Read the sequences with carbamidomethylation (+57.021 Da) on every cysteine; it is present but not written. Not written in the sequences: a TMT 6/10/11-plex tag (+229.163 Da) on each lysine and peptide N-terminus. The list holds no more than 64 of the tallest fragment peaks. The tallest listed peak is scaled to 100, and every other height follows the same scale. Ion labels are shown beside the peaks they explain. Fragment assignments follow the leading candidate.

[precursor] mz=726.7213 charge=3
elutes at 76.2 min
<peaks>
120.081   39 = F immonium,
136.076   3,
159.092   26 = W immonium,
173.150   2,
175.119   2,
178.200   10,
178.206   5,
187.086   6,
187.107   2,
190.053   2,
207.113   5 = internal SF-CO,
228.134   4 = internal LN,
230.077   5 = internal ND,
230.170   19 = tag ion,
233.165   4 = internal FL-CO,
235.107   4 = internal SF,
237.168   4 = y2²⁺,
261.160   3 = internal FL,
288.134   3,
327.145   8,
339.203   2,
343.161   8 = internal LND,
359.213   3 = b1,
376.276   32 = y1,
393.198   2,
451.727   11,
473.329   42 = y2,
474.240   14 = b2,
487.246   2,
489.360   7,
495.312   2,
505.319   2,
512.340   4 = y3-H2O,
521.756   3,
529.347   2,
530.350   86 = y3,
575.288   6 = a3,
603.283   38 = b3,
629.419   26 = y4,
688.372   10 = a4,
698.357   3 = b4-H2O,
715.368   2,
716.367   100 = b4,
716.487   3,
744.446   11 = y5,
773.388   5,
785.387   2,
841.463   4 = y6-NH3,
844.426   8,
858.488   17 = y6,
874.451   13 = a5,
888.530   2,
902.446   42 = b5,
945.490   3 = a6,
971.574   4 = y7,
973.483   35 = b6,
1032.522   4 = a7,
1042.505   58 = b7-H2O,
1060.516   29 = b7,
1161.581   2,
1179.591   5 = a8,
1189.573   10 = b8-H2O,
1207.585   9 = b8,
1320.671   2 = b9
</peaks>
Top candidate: EDELWASFLNDVGPK
Estimated confidence: 0.99
Modifications: only the fixed ones | Molecular formula: C94[13C]8H154N20[15N]2O30 | Mass error: +0.5 ppm | Share of listed intensity explained: 88% | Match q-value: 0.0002 | Protein match: Craniofacial development protein 1 (Cfdp1, O88271) | Protein positions: 106-120 | Taxon: Mus musculus | Observed mass: 2177.142 Da

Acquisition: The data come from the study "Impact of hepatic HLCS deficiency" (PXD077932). The biological source of the sample is Mus musculus. Sample details: run type: fraction series; material: liver; genotype: Hlcs floxed; time: 24 h fasted; tmt mix: eGFP-injected control and iCre-injected Hlcs liver knockout; fraction: 4. Digestion of the proteins employed trypsin. Mass spectrometer Orbitrap Fusion Lumos, fragmentation HCD.